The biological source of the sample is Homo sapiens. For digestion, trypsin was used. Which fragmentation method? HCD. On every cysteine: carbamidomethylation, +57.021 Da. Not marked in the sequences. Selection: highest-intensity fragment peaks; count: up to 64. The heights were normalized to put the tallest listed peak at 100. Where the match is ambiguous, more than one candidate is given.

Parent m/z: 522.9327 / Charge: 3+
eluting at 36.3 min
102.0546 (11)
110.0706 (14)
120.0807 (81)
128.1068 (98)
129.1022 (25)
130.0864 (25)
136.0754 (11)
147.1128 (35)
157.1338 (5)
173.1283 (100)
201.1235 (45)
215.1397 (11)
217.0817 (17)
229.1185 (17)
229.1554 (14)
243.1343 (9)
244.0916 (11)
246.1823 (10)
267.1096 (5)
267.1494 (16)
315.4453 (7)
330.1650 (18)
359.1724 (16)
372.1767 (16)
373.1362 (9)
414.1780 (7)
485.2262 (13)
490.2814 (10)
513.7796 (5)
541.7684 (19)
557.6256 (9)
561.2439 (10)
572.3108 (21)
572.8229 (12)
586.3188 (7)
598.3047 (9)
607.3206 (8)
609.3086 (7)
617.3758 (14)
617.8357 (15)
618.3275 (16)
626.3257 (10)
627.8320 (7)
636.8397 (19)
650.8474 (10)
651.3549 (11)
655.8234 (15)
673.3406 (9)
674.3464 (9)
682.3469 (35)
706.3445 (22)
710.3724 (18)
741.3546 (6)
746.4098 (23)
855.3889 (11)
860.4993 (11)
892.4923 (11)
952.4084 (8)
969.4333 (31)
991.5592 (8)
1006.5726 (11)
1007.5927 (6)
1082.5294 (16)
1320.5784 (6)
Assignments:
- 147.1128: y1 +K
- 246.1823: y2 +V
- 626.3257: y5 +HEN
- 741.3546: y6 +D
- 855.3889: y7 +N
- 969.4333: y8 +N
- 485.2262: y8 2+
- 1082.5294: y9 +I
- 541.7684: y9 2+
- 598.3047: y10 2+ +I
- 655.8234: y11 2+ +D
- 706.3445: y12 2+ +T
- 372.1767: b3 +[Acetyl]-LTD
- 129.1022: y1-H2O
- 130.0864: y1-NH3
- 609.3086: y5-NH3
- 952.4084: y8-NH3
- 128.1068: a1
- 229.1554: a2
- 330.1650: TDI internal
- 102.0546: immonium E
- 110.0706: immonium H
Peptide candidates:
1. [Acetyl]-LTDIINNDHENVK (confidence 99%)
PTMs: acetylation on the N-terminus
Elemental formula: C66H107N19O25
Theoretical neutral mass: 1565.7686 Da
Protein: Glycerol-3-phosphate dehydrogenase 1-like protein (GPD1L, Q8N335)
Species: Homo sapiens
Measured neutral mass: 1565.776 Da
Residues the ladder does not order: H9-N11